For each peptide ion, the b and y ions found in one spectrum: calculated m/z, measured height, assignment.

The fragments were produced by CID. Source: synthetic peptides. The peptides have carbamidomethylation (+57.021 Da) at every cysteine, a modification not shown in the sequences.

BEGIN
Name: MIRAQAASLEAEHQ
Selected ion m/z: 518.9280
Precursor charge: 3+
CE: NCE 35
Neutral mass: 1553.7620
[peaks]
704.854 (100.0) "b13 2+"
613.258 (48.0) "y5"
536.284 (39.0) "b10 2+"
484.215 (36.0) "y4"
472.270 (35.0) "b4"
571.803 (27.0) "b11 2+"
636.324 (21.0) "b12 2+"
371.705 (19.0) "b7 2+"
415.221 (18.0) "b8 2+"
407.190 (17.0) "y7 2+"
813.374 (17.0) "y7"
413.178 (16.0) "y3"
363.674 (13.0) "y6 2+"
742.403 (11.0) "b7"
726.342 (10.0) "y6"
829.435 (9.0) "b8"
284.135 (8.0) "y2"
655.826 (6.0) "y12 2+"
671.366 (5.0) "b6"
712.368 (5.0) "y13 2+"
201.120 (4.0) "b3 2+"
401.233 (4.0) "b3"
336.187 (3.0) "b6 2+"
442.709 (3.0) "y8 2+"
600.329 (3.0) "b5"
942.519 (3.0) "b9"
478.228 (2.0) "y9 2+"
147.076 (1.0) "y1"
245.132 (1.0) "b2"
300.668 (1.0) "b5 2+"
307.132 (1.0) "y5 2+"
577.775 (1.0) "y11 2+"
END

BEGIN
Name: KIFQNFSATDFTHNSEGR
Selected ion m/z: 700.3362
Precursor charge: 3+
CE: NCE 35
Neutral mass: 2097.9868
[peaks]
929.411 (100.0) "y16 2+"
985.953 (62.0) "y17 2+"
562.258 (32.0) "y5"
934.434 (27.0) "b16 2+"
791.848 (23.0) "y14 2+"
800.365 (22.0) "y7"
1152.568 (22.0) "b10"
474.220 (19.0) "y8 2+"
350.162 (16.0) "y6 2+"
448.215 (15.0) "y4"
947.433 (15.0) "y8"
232.140 (13.0) "y2"
661.292 (13.0) "y12 2+"
855.877 (12.0) "y15 2+"
734.826 (10.0) "y13 2+"
769.375 (9.0) "b13 2+"
826.397 (9.0) "b14 2+"
582.257 (7.0) "y10 2+"
936.494 (7.0) "b8"
1062.460 (7.0) "y9"
531.734 (6.0) "y9 2+"
778.425 (6.0) "b6"
1163.508 (6.0) "y10"
361.183 (5.0) "y3"
400.686 (4.0) "y7 2+"
631.356 (4.0) "b5"
865.457 (4.0) "b7"
1234.545 (4.0) "y11"
1299.637 (4.0) "b11"
1400.684 (4.0) "b12"
242.186 (3.0) "b2"
389.255 (3.0) "b3"
517.313 (3.0) "b4"
576.788 (3.0) "b10 2+"
617.776 (3.0) "y11 2+"
650.322 (3.0) "b11 2+"
869.913 (3.0) "b15 2+"
1321.577 (3.0) "y12"
468.751 (2.0) "b8 2+"
962.945 (2.0) "b17 2+"
1037.542 (2.0) "b9"
1468.645 (2.0) "y13"
END

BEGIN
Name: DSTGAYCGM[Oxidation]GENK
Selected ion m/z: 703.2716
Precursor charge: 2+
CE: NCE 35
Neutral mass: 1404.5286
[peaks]
602.242 (100.0) "y11 2+"
974.371 (97.0) "y8"
811.307 (64.0) "y7"
651.277 (57.0) "y6"
1102.429 (34.0) "y10"
812.288 (28.0) "b8"
595.236 (24.0) "b6"
447.220 (23.0) "y4"
432.173 (20.0) "b5"
755.266 (20.0) "b7"
1045.408 (19.0) "y9"
645.758 (14.0) "y12 2+"
1145.387 (14.0) "b11"
261.156 (11.0) "y2"
551.718 (11.0) "y10 2+"
959.323 (11.0) "b9"
594.255 (10.0) "y5"
1259.430 (10.0) "b12"
487.689 (6.0) "y8 2+"
361.135 (3.0) "b4"
390.198 (3.0) "y3"
1016.345 (3.0) "b10"
1203.477 (3.0) "y11"
523.208 (2.0) "y9 2+"
326.142 (1.0) "y6 2+"
END

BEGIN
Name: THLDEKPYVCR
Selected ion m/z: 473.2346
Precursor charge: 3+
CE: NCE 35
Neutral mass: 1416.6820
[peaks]
590.295 (100.0) "y9 2+"
694.334 (79.0) "y5"
347.671 (56.0) "y5 2+"
239.114 (45.0) "b2"
467.225 (28.0) "b4"
533.753 (20.0) "y8 2+"
597.281 (19.0) "y4"
434.218 (16.0) "y3"
352.198 (15.0) "b3"
596.267 (15.0) "b5"
724.362 (14.0) "b6"
411.718 (12.0) "y6 2+"
476.239 (8.0) "y7 2+"
335.150 (6.0) "y2"
175.119 (2.0) "y1"
362.685 (2.0) "b6 2+"
492.743 (2.0) "b8 2+"
658.824 (2.0) "y10 2+"
542.277 (1.0) "b9 2+"
622.292 (1.0) "b10 2+"
END

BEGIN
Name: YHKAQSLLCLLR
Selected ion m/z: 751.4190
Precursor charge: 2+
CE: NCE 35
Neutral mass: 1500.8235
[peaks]
1073.614 (100.0) "y9"
1201.708 (74.0) "y10"
301.130 (61.0) "b2"
601.358 (48.0) "y10 2+"
1002.576 (45.0) "y8"
669.887 (35.0) "y11 2+"
874.518 (35.0) "y7"
561.318 (19.0) "y4"
674.402 (19.0) "y5"
500.262 (17.0) "b4"
429.224 (15.0) "b3"
394.247 (13.0) "y6 2+"
628.320 (13.0) "b5"
941.520 (12.0) "b8"
787.486 (10.0) "y6"
828.436 (9.0) "b7"
1327.719 (9.0) "b11"
715.352 (5.0) "b6"
1214.635 (4.0) "b10"
401.287 (3.0) "y3"
1101.551 (3.0) "b9"
288.203 (2.0) "y2"
664.363 (2.0) "b11 2+"
END

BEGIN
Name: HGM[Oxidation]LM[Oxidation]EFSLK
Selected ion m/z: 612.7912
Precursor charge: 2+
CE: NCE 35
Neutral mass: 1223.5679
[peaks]
1087.516 (100.0) "y9"
494.297 (75.0) "y4"
1030.495 (75.0) "y8"
195.088 (50.0) "b2"
260.197 (50.0) "y2"
731.285 (50.0) "b6"
883.459 (50.0) "y7"
1078.470 (50.0) "b9"
347.229 (25.0) "y3"
878.354 (25.0) "b7"
965.386 (25.0) "b8"
END

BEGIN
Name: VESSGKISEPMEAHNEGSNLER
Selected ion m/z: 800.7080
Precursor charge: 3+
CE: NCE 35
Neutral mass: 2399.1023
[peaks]
742.333 (100.0) "y13 2+"
918.428 (59.0) "y8"
850.371 (53.0) "y15 2+"
906.913 (53.0) "y16 2+"
1086.503 (43.0) "y20 2+"
675.342 (26.0) "y6"
999.471 (21.0) "y18 2+"
917.457 (20.0) "b9"
1055.486 (20.0) "y9"
701.383 (17.0) "b7"
528.247 (14.0) "y9 2+"
563.765 (13.0) "y10 2+"
863.391 (12.0) "b16 2+"
1126.524 (12.0) "y10"
1042.987 (11.0) "y19 2+"
1345.630 (11.0) "b13"
970.960 (10.0) "y17 2+"
1113.503 (9.0) "b21 2+"
1274.593 (9.0) "b12"
788.415 (8.0) "b8"
588.299 (6.0) "b6"
628.287 (5.0) "y11 2+"
1483.659 (5.0) "y13"
618.321 (4.0) "y5"
804.385 (4.0) "y7"
992.439 (4.0) "b19 2+"
1255.566 (4.0) "y11"
531.289 (3.0) "y4"
673.319 (3.0) "b13 2+"
693.807 (3.0) "y12 2+"
1145.551 (3.0) "b11"
460.204 (2.0) "b5"
637.800 (2.0) "b12 2+"
891.902 (2.0) "b17 2+"
1048.981 (2.0) "b20 2+"
229.118 (1.0) "b2"
304.162 (1.0) "y2"
316.150 (1.0) "b3"
417.246 (1.0) "y3"
507.759 (1.0) "b10 2+"
806.855 (1.0) "y14 2+"
935.418 (1.0) "b18 2+"
END

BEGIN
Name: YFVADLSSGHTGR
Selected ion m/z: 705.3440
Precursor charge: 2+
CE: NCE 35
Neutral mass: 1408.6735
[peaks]
550.278 (100.0) "y11 2+"
1000.481 (90.0) "y10"
929.444 (74.0) "y9"
814.417 (60.0) "y8"
614.300 (57.0) "y6"
527.268 (46.0) "y5"
1099.549 (46.0) "y11"
1235.569 (45.0) "b12"
311.139 (44.0) "b2"
883.420 (37.0) "b8"
623.812 (32.0) "y12 2+"
410.207 (27.0) "b3"
500.744 (24.0) "y10 2+"
596.271 (24.0) "b5"
470.247 (19.0) "y4"
1077.500 (16.0) "b10"
333.188 (13.0) "y3"
796.388 (12.0) "b7"
1178.548 (10.0) "b11"
481.245 (9.0) "b4"
407.712 (7.0) "y8 2+"
465.225 (6.0) "y9 2+"
539.254 (5.0) "b10 2+"
232.140 (4.0) "y2"
701.333 (4.0) "y7"
940.441 (4.0) "b9"
618.288 (3.0) "b12 2+"
351.170 (2.0) "y7 2+"
709.356 (2.0) "b6"
END

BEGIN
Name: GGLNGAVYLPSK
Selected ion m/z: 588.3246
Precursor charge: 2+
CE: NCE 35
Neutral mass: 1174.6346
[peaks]
331.198 (100.0) "y3"
607.345 (81.0) "y5"
845.452 (68.0) "b9"
706.413 (64.0) "y6"
444.282 (51.0) "y4"
834.472 (33.0) "y8"
732.367 (27.0) "b8"
569.304 (23.0) "b7"
948.515 (21.0) "y9"
777.451 (18.0) "y7"
342.177 (11.0) "b4"
228.134 (8.0) "b3"
470.236 (8.0) "b6"
474.761 (6.0) "y9 2+"
1029.536 (6.0) "b11"
531.303 (5.0) "y10 2+"
234.145 (4.0) "y2"
399.199 (3.0) "b5"
942.504 (2.0) "b10"
559.814 (1.0) "y11 2+"
END

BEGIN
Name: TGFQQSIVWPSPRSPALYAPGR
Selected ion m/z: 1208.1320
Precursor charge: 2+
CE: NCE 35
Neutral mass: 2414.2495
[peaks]
844.468 (100.0) "y8"
1184.653 (80.0) "y11"
931.500 (73.3) "y9"
777.912 (53.3) "y14 2+"
1368.738 (46.7) "y13"
927.505 (33.3) "y17 2+"
1047.526 (33.3) "b9"
1144.579 (33.3) "b10"
1484.765 (33.3) "b13"
827.447 (26.7) "y15 2+"
883.989 (26.7) "y16 2+"
1055.563 (26.7) "y19 2+"
1129.097 (26.7) "y20 2+"
1554.818 (26.7) "y14"
1571.797 (26.7) "b14"
562.262 (20.0) "b5"
684.873 (20.0) "y13 2+"
861.446 (20.0) "b8"
991.534 (20.0) "y18 2+"
1157.608 (20.0) "y21 2+"
1854.002 (20.0) "y17"
400.230 (13.3) "y4"
434.203 (13.3) "b4"
563.294 (13.3) "y5"
676.378 (13.3) "y6"
747.415 (13.3) "y7"
762.378 (13.3) "b7"
1739.886 (13.3) "b16"
1852.970 (13.3) "b17"
649.294 (6.7) "b6"
1087.601 (6.7) "y10"
1092.565 (6.7) "b20 2+"
1231.611 (6.7) "b11"
1271.686 (6.7) "y12"
1653.886 (6.7) "y15"
END

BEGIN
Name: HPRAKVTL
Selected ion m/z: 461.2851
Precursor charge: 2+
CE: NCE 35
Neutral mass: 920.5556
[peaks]
395.738 (100.0) "b7 2+"
784.504 (68.0) "y7"
392.756 (59.0) "y7 2+"
689.421 (35.0) "b6"
233.150 (26.0) "y2"
345.214 (24.0) "b6 2+"
590.352 (18.0) "b5"
235.119 (11.0) "b2"
687.451 (11.0) "y6"
531.350 (5.0) "y5"
295.680 (4.0) "b5 2+"
332.218 (3.0) "y3"
344.229 (1.0) "y6 2+"
391.220 (1.0) "b3"
END

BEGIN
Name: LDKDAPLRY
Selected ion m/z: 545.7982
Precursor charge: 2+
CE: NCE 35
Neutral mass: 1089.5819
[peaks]
431.743 (100.0) "y7 2+"
734.383 (70.0) "y6"
619.356 (57.0) "y5"
455.261 (33.0) "b8 2+"
472.240 (31.0) "b4"
489.256 (31.0) "y8 2+"
182.081 (9.0) "y1"
862.478 (7.0) "y7"
357.213 (6.0) "b3"
338.182 (5.0) "y2"
909.515 (4.0) "b8"
229.118 (3.0) "b2"
367.695 (3.0) "y6 2+"
548.319 (3.0) "y4"
451.266 (2.0) "y3"
753.414 (2.0) "b7"
977.505 (1.0) "y8"
END